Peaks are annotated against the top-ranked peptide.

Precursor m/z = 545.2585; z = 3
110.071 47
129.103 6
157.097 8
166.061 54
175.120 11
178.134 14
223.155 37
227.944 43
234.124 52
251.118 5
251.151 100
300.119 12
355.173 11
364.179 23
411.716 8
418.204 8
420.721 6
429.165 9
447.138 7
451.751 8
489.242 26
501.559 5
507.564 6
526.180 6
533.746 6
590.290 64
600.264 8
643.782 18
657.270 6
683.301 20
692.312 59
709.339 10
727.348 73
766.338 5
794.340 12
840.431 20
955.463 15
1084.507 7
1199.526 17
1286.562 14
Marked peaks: {"110.071": "immonium H", "175.120": "y1", "223.155": "a2", "251.151": "b2", "300.119": "PSD internal", "355.173": "y6-H2O²⁺", "364.179": "y6²⁺", "411.716": "y7-H2O²⁺", "418.204": "y3", "420.721": "y7²⁺", "429.165": "PSDE internal", "447.138": "SDED internal", "489.242": "y4", "507.564": "y13³⁺", "533.746": "y9-H2O²⁺", "590.290": "y5", "600.264": "y10²⁺", "643.782": "y11²⁺", "657.270": "PSDEDI internal", "683.301": "y12-H2O²⁺", "692.312": "y12²⁺", "709.339": "y6-H2O", "727.348": "y6", "766.338": "a7", "794.340": "b7", "840.431": "y7", "955.463": "y8", "1084.507": "y9", "1199.526": "y10", "1286.562": "y11"}
Leading candidate: LHPSDEDIHTANER, high, 99%
Precursor error: +2.7 ppm
Bonds covered: 12 of 13

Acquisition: Species listed for the study: Mus musculus and Heterocephalus glaber. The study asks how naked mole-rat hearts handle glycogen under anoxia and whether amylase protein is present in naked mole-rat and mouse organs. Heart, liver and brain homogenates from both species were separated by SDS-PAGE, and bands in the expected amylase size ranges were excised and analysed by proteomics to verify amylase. Tissue homogenized in RIPA, SDS-PAGE, gel bands (22-65 kDa) excised, reduced, alkylated, trypsin digested, StageTip cleanup; nanoLC C18 on Orbitrap Exploris 480 with FAIMS (-40/-60 V), DDA top 12. Sample conditions: extract: in-gel tryptic digest. Protease for the digest: trypsin. The instrument was Orbitrap Exploris 480, and the fragmentation method was HCD.